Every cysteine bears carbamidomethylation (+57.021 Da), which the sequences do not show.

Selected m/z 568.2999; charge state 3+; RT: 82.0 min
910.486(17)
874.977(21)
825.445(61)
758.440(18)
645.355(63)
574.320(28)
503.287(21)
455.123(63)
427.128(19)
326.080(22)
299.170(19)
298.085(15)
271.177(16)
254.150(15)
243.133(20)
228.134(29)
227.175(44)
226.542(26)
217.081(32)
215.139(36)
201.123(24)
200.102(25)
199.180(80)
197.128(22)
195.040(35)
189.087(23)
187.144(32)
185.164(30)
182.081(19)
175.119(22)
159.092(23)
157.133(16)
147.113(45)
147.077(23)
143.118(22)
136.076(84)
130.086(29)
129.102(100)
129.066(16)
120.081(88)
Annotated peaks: 129.102 -> y1-H2O; 130.086 -> y1-NH3; 147.113 -> y1; 189.087 -> a2; 217.081 -> b2; 503.287 -> y4; 574.320 -> y5; 645.355 -> y6; 758.440 -> y7
Peptide candidates: {"DTLGTLSEQIAAVQEK": "90%"}
Modified residues: none
Calculated mass: 1701.8785 Da
Precursor error: -0.4 ppm
Intensity explained: 27%
Bonds covered: 6 of 15
Specificity: one end was not made by the enzyme
Stretches of unproven order: D1-T2, L3-Q9, V13-E15

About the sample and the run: Biological source: Fervidobacterium pennivorans DSM 9078. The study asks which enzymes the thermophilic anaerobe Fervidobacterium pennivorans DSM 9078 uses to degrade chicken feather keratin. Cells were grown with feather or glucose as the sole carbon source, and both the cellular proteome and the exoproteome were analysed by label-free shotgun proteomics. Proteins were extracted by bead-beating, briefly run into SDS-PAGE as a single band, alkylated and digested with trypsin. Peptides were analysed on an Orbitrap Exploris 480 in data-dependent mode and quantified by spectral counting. Recorded for this sample: strain: DSM 9078; genome: CP003260. Cleaved with trypsin. Measured on Orbitrap Exploris 480.